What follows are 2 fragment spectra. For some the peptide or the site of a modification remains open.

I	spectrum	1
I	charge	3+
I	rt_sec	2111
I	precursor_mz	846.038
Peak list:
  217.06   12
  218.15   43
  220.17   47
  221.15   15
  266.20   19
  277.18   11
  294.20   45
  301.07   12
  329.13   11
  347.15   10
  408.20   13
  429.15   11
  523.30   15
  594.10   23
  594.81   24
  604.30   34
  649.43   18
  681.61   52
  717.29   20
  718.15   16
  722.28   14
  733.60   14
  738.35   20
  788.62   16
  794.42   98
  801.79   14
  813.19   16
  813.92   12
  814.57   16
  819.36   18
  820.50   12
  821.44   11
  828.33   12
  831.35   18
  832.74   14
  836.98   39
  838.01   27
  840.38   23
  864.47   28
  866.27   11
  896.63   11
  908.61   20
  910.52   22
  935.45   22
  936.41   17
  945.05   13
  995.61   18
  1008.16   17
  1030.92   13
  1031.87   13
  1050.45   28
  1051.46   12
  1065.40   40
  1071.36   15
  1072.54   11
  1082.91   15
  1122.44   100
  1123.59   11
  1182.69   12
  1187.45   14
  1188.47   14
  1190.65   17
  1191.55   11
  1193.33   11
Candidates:
#1 (cam)-VHNDAQSFDYDHDAFLGAEEAK (uncertain)
#2 VH(cam)NDAQSFDYDHDAFLGAEEAK (outside chance)
Peak identities for the first candidate: y(2) (218.15) | y(3) (347.15) | y(6) (604.30) | y(7) (717.29) | y(8) (864.47) | y(9) (935.45) | y(10) (1050.45) | y(13)²⁺ (733.60) | y(19)²⁺ (1065.40) | y(20)²⁺ (1122.44) | y(21)²⁺ (1190.65) | y(21)³⁺ (794.42) | b(2) (294.20) | b(3) (408.20) | b(4) (523.30) | b(6) (722.28) | b(9) (1071.36) | b(13)²⁺ (801.79) | b(14)²⁺ (836.98) | b(15)²⁺ (910.52) | b(17)²⁺ (995.61) | b(18)²⁺ (1030.92) | y(3)-H2O (329.13) | a(2) (266.20) | y(9) iso1 (936.41) | y(10) iso1 (1051.46) | b(9) iso1 (1072.54)

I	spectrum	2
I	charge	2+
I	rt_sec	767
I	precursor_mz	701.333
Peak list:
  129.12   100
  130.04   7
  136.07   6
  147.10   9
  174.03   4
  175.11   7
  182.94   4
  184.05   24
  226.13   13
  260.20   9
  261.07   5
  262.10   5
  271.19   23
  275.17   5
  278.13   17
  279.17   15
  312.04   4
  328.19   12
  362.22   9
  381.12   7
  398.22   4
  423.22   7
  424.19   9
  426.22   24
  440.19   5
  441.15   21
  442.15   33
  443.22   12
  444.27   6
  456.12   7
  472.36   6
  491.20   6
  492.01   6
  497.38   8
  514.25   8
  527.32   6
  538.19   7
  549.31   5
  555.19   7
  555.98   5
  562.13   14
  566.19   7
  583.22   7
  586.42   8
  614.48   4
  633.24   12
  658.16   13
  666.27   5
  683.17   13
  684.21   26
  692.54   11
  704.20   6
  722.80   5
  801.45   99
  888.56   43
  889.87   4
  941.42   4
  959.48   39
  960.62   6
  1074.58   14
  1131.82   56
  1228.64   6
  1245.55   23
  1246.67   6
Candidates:
#1 (cam)-VNGDASPAAAESGAK (favoured)
Peak identities: y(1) (147.10) | y(3) (275.17) | y(4) (362.22) | y(5) (491.20) | y(6) (562.13) | y(7) (633.24) | y(9) (801.45) | y(10) (888.56) | y(11) (959.48) | y(12) (1074.58) | y(14) (1245.55) | b(2) (271.19) | b(3) (328.19) | b(4) (443.22) | b(5) (514.25) | y(11)-H2O (941.42) | y(14)-NH3 (1228.64) | b(4)-NH3 (426.22) | b(6)-H2O (583.22) | a(1) (129.12) | prec-H2O²⁺ (692.54) | y(11) iso1 (960.62) | y(14) iso1 (1246.67)

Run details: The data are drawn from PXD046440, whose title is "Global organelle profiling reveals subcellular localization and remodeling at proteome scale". Species listed for the study: Homo sapiens and Human coronavirus OC43. Recorded for this sample: strain: HEK293; material: cells. Cleaved with trypsin. The spectra come from Orbitrap Fusion Lumos, and fragmentation was by HCD. Fragment m/z values are accurate only to about 0.5.